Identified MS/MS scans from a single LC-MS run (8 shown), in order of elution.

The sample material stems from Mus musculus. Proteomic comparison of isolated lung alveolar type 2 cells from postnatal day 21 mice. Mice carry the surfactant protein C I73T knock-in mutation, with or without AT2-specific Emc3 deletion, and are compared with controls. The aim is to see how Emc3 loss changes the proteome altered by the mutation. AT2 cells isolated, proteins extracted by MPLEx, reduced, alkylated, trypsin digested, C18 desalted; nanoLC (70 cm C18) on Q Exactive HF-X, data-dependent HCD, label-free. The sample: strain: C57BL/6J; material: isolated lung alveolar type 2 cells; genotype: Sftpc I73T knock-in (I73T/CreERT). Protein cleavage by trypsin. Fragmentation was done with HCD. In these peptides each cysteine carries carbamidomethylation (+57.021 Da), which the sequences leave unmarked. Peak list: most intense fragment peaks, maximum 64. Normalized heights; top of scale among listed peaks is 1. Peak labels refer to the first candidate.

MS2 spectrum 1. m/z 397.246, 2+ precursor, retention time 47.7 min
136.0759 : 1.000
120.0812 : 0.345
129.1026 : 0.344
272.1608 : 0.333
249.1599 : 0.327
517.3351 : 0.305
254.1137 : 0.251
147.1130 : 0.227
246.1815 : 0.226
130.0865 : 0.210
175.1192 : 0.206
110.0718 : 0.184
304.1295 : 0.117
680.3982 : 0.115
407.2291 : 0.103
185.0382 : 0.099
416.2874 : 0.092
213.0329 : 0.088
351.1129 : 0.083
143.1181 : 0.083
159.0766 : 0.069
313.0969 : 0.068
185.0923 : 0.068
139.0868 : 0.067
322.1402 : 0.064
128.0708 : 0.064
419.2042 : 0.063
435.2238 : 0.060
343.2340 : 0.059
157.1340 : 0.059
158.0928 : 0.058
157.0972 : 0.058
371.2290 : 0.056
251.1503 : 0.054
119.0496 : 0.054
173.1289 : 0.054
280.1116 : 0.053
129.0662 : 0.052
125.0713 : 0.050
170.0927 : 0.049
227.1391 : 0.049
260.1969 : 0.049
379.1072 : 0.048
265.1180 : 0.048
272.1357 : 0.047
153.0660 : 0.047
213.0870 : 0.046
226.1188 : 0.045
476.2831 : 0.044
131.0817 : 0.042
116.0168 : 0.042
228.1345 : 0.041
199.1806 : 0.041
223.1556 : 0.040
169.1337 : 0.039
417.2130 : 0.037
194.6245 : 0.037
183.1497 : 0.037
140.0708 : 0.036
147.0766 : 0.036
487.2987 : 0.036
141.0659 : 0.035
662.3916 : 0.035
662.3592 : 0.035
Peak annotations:
147.1130,y1 +K
246.1815,y2 +V
416.2874,y4 +GL
517.3351,y5 +T
680.3982,y6 +Y
435.2238,b4
129.1026,y1-H2O
130.0865,y1-NH3
662.3916,y6-H2O
417.2130,b4-H2O
249.1599,a2
407.2291,a4
272.1608,int TGL
304.1295,int YTG-H2O
322.1402,int YTG
371.2290,int TGLV
136.0759,immonium Y
Best match: LYTGLVK
Assignment confidence: 99%
PTMs: none; Calculated mass: 792.4745 Da; Organism: Mus musculus

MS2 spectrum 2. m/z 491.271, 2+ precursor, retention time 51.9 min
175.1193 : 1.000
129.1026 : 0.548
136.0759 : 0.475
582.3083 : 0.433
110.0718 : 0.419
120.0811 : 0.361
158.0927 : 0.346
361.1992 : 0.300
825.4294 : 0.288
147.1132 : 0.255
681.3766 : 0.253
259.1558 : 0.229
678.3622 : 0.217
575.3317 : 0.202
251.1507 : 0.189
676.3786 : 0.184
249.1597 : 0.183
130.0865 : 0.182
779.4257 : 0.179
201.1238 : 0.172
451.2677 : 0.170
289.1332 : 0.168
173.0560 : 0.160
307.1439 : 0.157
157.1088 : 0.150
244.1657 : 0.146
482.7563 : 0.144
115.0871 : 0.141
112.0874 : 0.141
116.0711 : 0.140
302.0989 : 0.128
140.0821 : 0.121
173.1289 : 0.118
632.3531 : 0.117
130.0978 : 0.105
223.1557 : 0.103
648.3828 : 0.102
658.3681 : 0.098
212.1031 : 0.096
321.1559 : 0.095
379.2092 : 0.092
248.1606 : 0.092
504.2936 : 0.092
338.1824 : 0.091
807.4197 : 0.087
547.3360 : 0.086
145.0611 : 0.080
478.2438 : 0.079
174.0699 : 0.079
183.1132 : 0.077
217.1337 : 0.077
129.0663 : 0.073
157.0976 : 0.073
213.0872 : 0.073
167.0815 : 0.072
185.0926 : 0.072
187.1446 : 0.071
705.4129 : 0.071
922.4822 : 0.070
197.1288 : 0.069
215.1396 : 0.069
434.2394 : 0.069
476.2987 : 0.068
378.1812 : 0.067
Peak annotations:
175.1193,y1 +R
478.2438,y4 +ATM
678.3622,y6 +SL
825.4294,y7 +F
504.2936,b4
575.3317,b5 +A
676.3786,b6 +T
807.4197,b7 +M
157.1088,y1-H2O
158.0927,y1-NH3
289.1332,y2-NH3
658.3681,b6-H2O
476.2987,a4
547.3360,a5
648.3828,a6
779.4257,a7
482.7563,p-NH3 2+
112.0874,immonium R-NH3
120.0811,immonium F
Best match: RFSLATMR
Assignment confidence: 99%
PTMs: none; Calculated mass: 980.5226 Da

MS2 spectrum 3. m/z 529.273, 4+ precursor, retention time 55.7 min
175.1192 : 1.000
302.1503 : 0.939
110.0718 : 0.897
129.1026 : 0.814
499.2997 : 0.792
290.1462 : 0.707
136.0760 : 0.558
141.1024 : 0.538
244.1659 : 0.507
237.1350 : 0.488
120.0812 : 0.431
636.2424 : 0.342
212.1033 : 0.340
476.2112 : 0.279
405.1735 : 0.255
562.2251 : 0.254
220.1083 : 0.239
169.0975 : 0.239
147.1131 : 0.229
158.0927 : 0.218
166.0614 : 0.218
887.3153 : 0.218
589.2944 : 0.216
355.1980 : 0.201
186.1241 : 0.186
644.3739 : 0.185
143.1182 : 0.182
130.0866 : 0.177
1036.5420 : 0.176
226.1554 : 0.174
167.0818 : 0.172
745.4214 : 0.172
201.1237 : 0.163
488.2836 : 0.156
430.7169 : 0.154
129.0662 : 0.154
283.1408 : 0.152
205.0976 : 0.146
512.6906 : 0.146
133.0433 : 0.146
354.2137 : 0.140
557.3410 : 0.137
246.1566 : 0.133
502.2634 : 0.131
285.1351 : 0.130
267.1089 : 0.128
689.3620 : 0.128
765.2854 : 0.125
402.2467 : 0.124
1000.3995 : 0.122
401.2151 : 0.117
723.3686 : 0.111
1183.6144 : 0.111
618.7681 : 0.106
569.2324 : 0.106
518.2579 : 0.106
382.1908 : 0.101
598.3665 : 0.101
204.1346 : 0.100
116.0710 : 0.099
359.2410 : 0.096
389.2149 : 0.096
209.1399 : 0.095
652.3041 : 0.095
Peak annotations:
147.1131,y1 +K
244.1659,y2 +P
557.3410,y5 +GKQ
644.3739,y6 +S
745.4214,y7 +T
1036.5420,y9 +YQ
1183.6144,y10 +F
169.0975,b2 +AP
129.1026,y1-H2O
130.0866,y1-NH3
226.1554,y2-H2O
354.2137,y3-H2O
355.1980,y3-NH3
141.1024,a2
283.1408,int PNA
401.2151,int SGKQ
110.0718,immonium H
120.0812,immonium F
136.0760,immonium Y
Best match: APPNATLEHFYQTSGKQPK
Assignment confidence: 90%
PTMs: none; Calculated mass: 2113.0593 Da; Organism: Mus musculus

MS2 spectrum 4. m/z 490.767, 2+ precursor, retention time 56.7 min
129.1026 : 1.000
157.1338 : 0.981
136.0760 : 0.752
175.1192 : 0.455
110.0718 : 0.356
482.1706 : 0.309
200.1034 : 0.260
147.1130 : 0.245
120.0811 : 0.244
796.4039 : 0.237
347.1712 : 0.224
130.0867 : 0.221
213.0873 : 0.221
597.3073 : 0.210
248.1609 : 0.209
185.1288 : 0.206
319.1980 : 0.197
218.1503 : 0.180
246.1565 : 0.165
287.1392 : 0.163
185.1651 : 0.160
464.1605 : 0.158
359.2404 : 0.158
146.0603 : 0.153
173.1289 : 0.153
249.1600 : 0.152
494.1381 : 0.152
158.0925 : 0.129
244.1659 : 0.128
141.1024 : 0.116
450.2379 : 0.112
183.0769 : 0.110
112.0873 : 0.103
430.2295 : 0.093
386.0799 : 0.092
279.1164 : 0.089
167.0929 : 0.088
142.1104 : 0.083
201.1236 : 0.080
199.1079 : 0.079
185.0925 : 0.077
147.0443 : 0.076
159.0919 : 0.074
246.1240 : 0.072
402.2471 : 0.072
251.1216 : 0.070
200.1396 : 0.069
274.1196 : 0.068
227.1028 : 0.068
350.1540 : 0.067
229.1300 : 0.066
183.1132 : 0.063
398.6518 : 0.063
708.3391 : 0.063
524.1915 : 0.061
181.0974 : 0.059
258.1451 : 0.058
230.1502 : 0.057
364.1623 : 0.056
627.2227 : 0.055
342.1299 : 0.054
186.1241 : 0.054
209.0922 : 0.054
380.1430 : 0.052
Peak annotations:
147.1130,y1 +K
248.1609,y2 +T
319.1980,y3 +A
450.2379,y4 +M
597.3073,y5 +F
796.4039,y7 +AQ
185.1288,b2 +AI
129.1026,y1-H2O
130.0867,y1-NH3
230.1502,y2-H2O
708.3391,y6-NH3
157.1338,a2
347.1712,int AQF
350.1540,int FMA
120.0811,immonium F
Best match: AIAQFMATK
Assignment confidence: 99%
PTMs: none; Calculated mass: 979.5161 Da

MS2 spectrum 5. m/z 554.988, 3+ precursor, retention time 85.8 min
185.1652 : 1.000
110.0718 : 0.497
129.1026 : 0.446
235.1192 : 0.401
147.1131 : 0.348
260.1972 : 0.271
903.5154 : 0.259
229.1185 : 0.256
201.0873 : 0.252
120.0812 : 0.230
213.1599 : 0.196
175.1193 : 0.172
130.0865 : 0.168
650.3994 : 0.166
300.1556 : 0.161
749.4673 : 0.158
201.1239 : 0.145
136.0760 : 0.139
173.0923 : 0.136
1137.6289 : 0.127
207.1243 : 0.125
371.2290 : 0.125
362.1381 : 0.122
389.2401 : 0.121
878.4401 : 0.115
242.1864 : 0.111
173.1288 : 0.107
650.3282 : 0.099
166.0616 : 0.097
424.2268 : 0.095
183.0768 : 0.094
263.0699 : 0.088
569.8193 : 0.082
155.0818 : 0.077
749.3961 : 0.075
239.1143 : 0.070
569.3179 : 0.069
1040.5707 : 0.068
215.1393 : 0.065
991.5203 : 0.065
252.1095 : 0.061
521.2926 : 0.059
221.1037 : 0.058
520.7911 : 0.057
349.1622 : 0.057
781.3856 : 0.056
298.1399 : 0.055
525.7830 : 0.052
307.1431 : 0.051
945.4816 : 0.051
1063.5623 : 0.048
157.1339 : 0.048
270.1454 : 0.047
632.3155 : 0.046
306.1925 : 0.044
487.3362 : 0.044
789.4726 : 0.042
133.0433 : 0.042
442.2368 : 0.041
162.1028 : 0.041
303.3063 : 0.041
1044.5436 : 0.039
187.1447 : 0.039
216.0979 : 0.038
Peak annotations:
147.1131,y1 +K
260.1972,y2 +L
389.2401,y3 +E
789.4726,y7
903.5154,y8 +N
1040.5707,y9 +H
520.7911,y9 2+
1137.6289,y10 +P
569.3179,y10 2+
213.1599,b2 +LV
129.1026,y1-H2O
130.0865,y1-NH3
242.1864,y2-H2O
371.2290,y3-H2O
1044.5436,b10-H2O
185.1652,a2
300.1556,int VEA
349.1622,int PHN
650.3282,int PHNTSL
110.0718,immonium H
521.2926,y9 2+ isotope
569.8193,y10 2+ isotope
Best match: LVEALPHNTSLVELK
Assignment confidence: 99%
PTMs: none; Calculated mass: 1661.9352 Da; Organism: Mus musculus

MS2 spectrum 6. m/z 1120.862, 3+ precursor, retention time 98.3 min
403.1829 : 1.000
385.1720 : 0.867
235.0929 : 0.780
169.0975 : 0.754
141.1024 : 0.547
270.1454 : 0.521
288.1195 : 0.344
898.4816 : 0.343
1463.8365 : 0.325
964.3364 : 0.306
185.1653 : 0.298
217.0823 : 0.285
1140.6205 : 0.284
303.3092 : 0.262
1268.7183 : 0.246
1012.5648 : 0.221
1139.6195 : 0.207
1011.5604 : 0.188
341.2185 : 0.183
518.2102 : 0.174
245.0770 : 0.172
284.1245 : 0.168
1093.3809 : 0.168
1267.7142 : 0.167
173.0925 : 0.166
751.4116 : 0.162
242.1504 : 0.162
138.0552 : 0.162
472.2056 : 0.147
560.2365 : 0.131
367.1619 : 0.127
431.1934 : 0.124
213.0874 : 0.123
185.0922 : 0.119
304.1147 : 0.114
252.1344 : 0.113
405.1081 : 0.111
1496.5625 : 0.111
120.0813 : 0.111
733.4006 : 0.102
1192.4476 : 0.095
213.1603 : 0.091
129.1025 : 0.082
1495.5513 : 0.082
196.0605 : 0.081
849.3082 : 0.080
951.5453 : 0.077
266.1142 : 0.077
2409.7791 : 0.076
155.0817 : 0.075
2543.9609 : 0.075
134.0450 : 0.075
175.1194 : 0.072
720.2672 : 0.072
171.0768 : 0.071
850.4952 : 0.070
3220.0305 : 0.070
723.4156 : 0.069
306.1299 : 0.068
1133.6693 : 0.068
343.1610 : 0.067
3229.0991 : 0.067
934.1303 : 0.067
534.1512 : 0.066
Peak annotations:
134.0450,y1 +D
235.0929,y2 +T
306.1299,y3 +A
403.1829,y4 +P
518.2102,y5 +D
213.1603,b2 +VI
341.2185,b3 +Q
751.4116,b7
898.4816,b8 +F
1011.5604,b9 +L
1139.6195,b10 +Q
1267.7142,b11 +K
1463.8365,b13 +PV
217.0823,y2-H2O
288.1195,y3-H2O
385.1720,y4-H2O
733.4006,b7-H2O
723.4156,b13-H2O 2+
185.1653,a2
141.1024,int PA-CO
155.0817,int PG
169.0975,int PA
173.0925,int AT
185.0922,int DP-CO
213.0874,int DP
242.1504,int IQ
245.0770,int ED
252.1344,int PAT-H2O
270.1454,int PAT
284.1245,int DPA
304.1147,int TSD
405.1081,int CED
431.1934,int PGFE
534.1512,int ECED
560.2365,int PGFEE
720.2672,int PGFEEC
120.0813,immonium F
1012.5648,b9 isotope
1140.6205,b10 isotope
1268.7183,b11 isotope
Best match: VIQATTHFLQKPVPGFEECEDEVTSDPATD
Assignment confidence: 90%
PTMs: only the fixed ones; Calculated mass: 3359.5504 Da; Organism: Mus musculus

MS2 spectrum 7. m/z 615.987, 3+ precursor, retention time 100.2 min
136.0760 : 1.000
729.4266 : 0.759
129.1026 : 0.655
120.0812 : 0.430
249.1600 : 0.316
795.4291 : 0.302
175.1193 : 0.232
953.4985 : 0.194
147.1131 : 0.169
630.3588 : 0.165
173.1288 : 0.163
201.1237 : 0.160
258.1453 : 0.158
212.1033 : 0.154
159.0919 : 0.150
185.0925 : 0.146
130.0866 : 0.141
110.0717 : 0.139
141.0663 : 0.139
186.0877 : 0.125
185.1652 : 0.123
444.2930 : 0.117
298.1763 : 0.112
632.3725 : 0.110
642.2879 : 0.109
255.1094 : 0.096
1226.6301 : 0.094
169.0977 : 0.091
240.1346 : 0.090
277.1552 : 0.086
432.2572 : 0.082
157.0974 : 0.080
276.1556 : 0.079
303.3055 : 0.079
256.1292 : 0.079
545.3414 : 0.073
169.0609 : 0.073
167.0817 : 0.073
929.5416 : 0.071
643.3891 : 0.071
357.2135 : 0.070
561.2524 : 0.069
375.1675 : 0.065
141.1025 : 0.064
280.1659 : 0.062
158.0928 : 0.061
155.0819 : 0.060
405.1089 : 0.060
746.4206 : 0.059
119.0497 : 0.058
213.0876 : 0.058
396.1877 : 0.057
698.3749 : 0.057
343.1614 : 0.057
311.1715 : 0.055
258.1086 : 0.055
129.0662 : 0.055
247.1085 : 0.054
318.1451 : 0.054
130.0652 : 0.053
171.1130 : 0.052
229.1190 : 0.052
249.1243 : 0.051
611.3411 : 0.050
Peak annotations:
175.1193,y1 +R
432.2572,y4 +LGS
545.3414,y5 +L
632.3725,y6 +S
729.4266,y7 +P
929.5416,y9 +TV
258.1086,b2 +QE
158.0928,y1-NH3
212.1033,int GPG
240.1346,int LGS-H2O
256.1292,int TPG
258.1453,int LGS
280.1659,int TVP-H2O
298.1763,int TVP
396.1877,int PGPGS
136.0760,immonium Y
Best match: QETPGPGSYTVPSLLGSR
Assignment confidence: 90%
PTMs: none; Calculated mass: 1844.9268 Da; Organism: Mus musculus

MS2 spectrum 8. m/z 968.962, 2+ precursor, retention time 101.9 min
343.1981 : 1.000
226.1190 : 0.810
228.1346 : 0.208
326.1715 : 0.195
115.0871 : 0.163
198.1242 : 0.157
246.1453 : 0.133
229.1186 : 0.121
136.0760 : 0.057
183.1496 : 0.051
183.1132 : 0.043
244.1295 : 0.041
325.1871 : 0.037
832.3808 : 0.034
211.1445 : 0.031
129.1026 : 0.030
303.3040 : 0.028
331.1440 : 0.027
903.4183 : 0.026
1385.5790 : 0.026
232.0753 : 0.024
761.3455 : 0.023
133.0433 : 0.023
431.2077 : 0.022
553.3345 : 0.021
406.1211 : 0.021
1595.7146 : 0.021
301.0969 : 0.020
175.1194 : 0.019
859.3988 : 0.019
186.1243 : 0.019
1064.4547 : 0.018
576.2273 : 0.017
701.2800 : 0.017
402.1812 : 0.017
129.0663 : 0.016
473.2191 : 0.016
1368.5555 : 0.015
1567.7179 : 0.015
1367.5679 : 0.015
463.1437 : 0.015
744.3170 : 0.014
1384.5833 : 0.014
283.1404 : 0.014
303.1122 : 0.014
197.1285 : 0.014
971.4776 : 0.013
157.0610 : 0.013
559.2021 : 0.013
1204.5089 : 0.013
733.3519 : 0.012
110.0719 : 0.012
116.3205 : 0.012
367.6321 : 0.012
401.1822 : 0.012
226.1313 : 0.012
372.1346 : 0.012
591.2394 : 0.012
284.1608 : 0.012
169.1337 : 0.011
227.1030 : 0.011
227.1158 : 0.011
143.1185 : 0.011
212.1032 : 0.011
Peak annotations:
246.1453,y2 +QV
343.1981,y3 +P
553.3345,y5 +PI
186.1243,b2 +GK
431.2077,b4 +NM
591.2394,b5 +C
761.3455,b7 +GL
832.3808,b8 +A
903.4183,b9 +A
1384.5833,b13
228.1346,y2-H2O
229.1186,y2-NH3
325.1871,y3-H2O
326.1715,y3-NH3
283.1404,b3-NH3
744.3170,b7-NH3
1367.5679,b13-NH3
733.3519,a7
183.1496,int PI-CO
198.1242,int PQ-CO
211.1445,int PI
226.1190,int PQ
232.0753,int AC
303.1122,int AAC
331.1440,int CGL
402.1812,int CGLA
406.1211,int NMC
463.1437,int NMCG
133.0433,immonium C(cam)
136.0760,immonium Y
Best match: GKNMCGLAACASYPIPQV
Assignment confidence: 99%
PTMs: only the fixed ones; Calculated mass: 1935.9005 Da; Organism: Mus musculus